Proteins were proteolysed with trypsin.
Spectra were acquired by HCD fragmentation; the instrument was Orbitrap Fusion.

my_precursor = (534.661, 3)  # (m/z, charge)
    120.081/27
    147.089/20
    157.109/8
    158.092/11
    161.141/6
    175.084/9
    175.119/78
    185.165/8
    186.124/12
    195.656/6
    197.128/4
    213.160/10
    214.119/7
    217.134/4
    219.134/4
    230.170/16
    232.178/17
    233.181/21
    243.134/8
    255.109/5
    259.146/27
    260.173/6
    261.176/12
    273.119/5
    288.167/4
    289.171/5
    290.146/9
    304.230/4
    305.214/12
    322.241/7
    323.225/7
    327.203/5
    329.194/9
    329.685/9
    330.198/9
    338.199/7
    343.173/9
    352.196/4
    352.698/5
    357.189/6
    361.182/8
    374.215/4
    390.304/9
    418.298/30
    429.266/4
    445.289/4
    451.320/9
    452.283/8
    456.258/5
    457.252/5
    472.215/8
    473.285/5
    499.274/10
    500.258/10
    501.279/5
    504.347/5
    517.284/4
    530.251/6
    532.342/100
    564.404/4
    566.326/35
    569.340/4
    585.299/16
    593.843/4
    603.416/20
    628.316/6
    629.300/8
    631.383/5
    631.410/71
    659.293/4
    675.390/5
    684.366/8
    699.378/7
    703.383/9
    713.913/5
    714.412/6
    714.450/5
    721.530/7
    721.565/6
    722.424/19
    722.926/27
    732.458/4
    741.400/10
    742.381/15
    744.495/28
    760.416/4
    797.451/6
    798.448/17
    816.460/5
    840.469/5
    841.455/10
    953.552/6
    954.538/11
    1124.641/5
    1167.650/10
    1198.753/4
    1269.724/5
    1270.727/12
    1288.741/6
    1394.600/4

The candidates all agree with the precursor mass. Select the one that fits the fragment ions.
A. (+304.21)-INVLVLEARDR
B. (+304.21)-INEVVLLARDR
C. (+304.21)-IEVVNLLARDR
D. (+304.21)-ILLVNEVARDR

Final answer: A, (+304.21)-INVLVLEARDR. Count the b and y ions that match: 8 for A, 6 for B, 5 for C and 5 for D.

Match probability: 99%
Fragment ions:
ion	m/z
y1-H2O+	157.109
y1-NH3+	158.092
y1+	175.119
internal VL-CO	185.165
internal NV-CO	186.124
internal VL	213.160
internal NV	214.119
internal LE	243.134
y4++	259.146
y2-NH3+	273.119
y2+	290.146
tag ion	305.214
internal NVL	327.203
internal ARD	343.173
internal EAR	357.189
a1+	390.304
b1+	418.298
internal EARD	472.215
y4-H2O+	499.274
y4-NH3+	500.258
a2+	504.347
y4+	517.284
b2+	532.342
a3+	603.416
y5-H2O+	628.316
y5-NH3+	629.300
b3+	631.410
y6-H2O+	741.400
y6-NH3+	742.381
b4+	744.495
y7-H2O+	840.469
y7-NH3+	841.455
y8-H2O+	953.552
y8-NH3+	954.538
y10-NH3+	1167.650